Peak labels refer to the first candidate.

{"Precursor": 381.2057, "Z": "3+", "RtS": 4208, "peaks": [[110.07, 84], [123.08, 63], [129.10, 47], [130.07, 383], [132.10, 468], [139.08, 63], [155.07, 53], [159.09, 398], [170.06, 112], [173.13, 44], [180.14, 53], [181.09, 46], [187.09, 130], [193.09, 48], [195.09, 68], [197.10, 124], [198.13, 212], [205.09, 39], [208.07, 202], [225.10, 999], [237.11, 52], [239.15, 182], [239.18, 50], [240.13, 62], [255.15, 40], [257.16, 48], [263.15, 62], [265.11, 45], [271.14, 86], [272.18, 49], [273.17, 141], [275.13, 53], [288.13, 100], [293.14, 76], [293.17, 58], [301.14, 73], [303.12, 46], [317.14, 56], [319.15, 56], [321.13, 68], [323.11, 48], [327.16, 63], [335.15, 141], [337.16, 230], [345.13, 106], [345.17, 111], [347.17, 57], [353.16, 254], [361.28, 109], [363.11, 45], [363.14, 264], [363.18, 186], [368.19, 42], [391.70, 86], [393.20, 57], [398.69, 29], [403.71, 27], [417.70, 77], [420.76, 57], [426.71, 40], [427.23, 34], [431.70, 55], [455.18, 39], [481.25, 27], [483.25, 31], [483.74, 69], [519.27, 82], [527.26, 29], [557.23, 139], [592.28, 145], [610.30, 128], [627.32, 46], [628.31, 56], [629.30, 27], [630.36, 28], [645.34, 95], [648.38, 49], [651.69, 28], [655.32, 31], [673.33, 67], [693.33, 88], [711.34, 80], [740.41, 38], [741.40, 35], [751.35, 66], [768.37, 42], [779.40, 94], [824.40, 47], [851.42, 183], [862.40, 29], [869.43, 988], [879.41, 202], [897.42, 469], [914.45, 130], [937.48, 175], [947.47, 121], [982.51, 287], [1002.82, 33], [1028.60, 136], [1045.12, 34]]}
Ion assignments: 132.10 -> y1, 225.10 -> b2, 353.16 -> b3, 481.25 -> b4, 610.30 -> b5, 711.34 -> b6, 897.42 -> b7, 519.27 -> y8-NH3(2+), 335.15 -> b3-H2O, 592.28 -> b5-H2O, 693.33 -> b6-H2O, 347.17 -> b6-H2O(2+), 879.41 -> b7-H2O, 197.10 -> a2, 869.43 -> a7, 110.07 -> immonium H, 159.09 -> immonium W
Candidate sequences:
- SHQKETWIL (99%)
Modifications: none
Elemental formula: C52H80N14O15
Theoretical neutral mass: 1140.5928 Da
Error: +2.2 ppm
Matched intensity: 41%
Bond coverage: 7 of 8
Measured neutral mass: 1140.595 Da

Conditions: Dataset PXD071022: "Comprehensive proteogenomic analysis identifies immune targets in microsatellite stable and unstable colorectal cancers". Species sampled: Homo sapiens. Experimental condition: material: primary tumor tissue (colon); clinical group: colorectal adenocarcinoma; extract: HLA class I peptides (W6/32 immunoprecipitation). Protease: none. Source instrument: Orbitrap Ascend.